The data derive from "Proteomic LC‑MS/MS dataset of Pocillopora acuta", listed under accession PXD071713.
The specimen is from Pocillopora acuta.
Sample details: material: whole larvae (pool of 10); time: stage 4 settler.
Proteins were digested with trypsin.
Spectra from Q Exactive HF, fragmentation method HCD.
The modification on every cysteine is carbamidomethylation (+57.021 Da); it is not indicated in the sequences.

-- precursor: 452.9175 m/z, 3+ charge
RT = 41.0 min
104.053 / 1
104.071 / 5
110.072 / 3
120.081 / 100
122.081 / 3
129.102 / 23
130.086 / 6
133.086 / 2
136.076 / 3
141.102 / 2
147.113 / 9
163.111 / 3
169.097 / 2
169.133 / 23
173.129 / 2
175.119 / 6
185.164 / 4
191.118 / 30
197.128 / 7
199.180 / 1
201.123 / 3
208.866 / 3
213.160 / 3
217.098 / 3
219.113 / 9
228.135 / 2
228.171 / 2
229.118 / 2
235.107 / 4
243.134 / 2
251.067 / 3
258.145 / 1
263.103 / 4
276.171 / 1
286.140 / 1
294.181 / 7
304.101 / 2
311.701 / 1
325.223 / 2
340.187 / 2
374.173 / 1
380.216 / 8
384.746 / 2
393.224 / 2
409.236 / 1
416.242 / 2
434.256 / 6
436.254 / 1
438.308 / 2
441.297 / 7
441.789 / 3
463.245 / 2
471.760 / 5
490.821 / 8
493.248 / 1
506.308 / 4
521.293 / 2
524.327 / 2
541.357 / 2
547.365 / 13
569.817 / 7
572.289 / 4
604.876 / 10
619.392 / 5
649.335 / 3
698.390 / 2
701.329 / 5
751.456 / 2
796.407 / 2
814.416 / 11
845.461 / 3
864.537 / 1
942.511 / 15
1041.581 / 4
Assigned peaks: F immonium (120.08) | a2 (191.12) | y1-H2O (129.10) | internal PV-CO (169.13) | y7 (942.51) | y6 (814.42) | y1 (147.11) | b2 (219.11) | y9³⁺ (380.22) | internal PV (197.13) | y9²⁺ (569.82) | y2 (294.18) | y1-NH3 (130.09) | y7²⁺ (471.76) | y5 (701.33) | y8 (1041.58) | y4 (572.29) | y8²⁺ (521.29) | internal PVK (325.22) | internal AP (169.10) | internal LE (243.13) | internal AP-CO (141.10) | y7-NH3²⁺ (463.25) | internal PVKL (438.31) | y6-H2O (796.41) | internal PVKLEM (698.39) | internal VK (228.17) | M immonium (104.05) | internal LEM (374.17) | y2-H2O (276.17)
Proposed sequence: FAPVKLEMFFK
Certainty: 0.99
Modifications: none
Elemental formula: C68H101N13O14S
Theoretical neutral mass: 1355.7312 Da
Error: -0.4 ppm
Observed mass: 1355.731 Da